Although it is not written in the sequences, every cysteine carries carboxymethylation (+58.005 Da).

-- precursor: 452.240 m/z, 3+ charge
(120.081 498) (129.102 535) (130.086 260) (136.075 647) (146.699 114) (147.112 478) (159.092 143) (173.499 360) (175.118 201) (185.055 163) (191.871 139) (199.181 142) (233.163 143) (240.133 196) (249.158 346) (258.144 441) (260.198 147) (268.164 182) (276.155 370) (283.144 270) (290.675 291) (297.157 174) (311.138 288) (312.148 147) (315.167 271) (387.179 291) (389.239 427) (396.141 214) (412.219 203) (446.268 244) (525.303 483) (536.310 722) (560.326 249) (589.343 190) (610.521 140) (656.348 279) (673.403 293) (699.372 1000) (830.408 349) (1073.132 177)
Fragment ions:
F immonium	120.081
y1-H2O	129.102
y1-NH3	130.086
Y immonium	136.075
y1	147.112
y2-H2O	258.144
y2	276.155
internal YF-CO	283.144
b3-H2O	297.157
internal YF	311.138
b3	315.167
y3	389.239
b4	412.219
b5	525.303
y4	536.310
b6	656.348
y5	699.372
y6	830.408
Candidates:
  GKEPLMYFIEK: 99%
Modifications: none
Theoretical neutral mass: 1353.7003 Da
Matched intensity: 63%
Bond coverage: 8 of 10
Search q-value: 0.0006

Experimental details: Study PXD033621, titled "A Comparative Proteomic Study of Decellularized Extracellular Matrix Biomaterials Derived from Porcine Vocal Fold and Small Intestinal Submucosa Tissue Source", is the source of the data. Sampled organism(s): Sus scrofa. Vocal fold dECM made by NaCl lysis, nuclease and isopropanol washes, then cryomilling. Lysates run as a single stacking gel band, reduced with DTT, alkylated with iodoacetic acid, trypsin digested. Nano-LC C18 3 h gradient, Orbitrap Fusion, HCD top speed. Recorded for this sample: material: vocal fold; treatment: native (not decellularized). The sample was digested using trypsin. The experiment used Orbitrap Fusion as its mass spectrometer.